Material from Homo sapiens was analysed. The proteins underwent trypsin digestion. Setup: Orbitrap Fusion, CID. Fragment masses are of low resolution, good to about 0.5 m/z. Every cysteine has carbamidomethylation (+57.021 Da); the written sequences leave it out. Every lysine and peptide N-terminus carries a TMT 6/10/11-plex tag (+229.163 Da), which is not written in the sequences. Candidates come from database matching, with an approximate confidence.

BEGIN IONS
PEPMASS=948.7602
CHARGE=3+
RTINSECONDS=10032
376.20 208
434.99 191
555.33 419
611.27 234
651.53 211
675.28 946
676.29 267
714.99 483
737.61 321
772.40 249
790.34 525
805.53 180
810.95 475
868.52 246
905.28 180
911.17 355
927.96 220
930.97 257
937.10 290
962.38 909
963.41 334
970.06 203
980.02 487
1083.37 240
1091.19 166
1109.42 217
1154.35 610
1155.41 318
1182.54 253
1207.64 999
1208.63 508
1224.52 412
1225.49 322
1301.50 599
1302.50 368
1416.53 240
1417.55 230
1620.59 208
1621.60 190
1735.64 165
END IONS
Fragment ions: 376.20 -> y1+, 555.33 -> y8++, 611.27 -> b3+, 651.53 -> b11++, 675.28 -> y4+, 676.29 -> y4+ 13C, 714.99 -> y11++, 737.61 -> b13++, 772.40 -> y12++, 790.34 -> y5+, 810.95 -> b14++, 868.52 -> b15++, 905.28 -> y6+, 962.38 -> y7+, 963.41 -> y7+ 13C, 1083.37 -> b9+, 1109.42 -> y8+, 1154.35 -> b10+, 1155.41 -> b10+ 13C, 1224.52 -> y9+, 1225.49 -> y9+ 13C, 1301.50 -> b11+, 1302.50 -> b11+ 13C, 1416.53 -> b12+, 1417.55 -> b12+ 13C, 1620.59 -> b14+, 1621.60 -> b14+ 13C, 1735.64 -> b15+
Best candidate: YFAGGDAGDAFDGFDFGDDPSDK - very high
Modified residues: only the fixed ones; Elemental formula: C122[13C]8H176N26[15N]2O44; Calculated monoisotopic mass: 2843.2604 Da; Precursor mass error: -0.6 ppm; Explained intensity: 71%; Bonds covered: 13 of 22; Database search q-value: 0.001; Source protein: Fibrinogen gamma chain (FGG, P02679); Measured neutral mass: 2843.259 Da; Order taken from the database: Y1-A3, G4-D9, P20-D22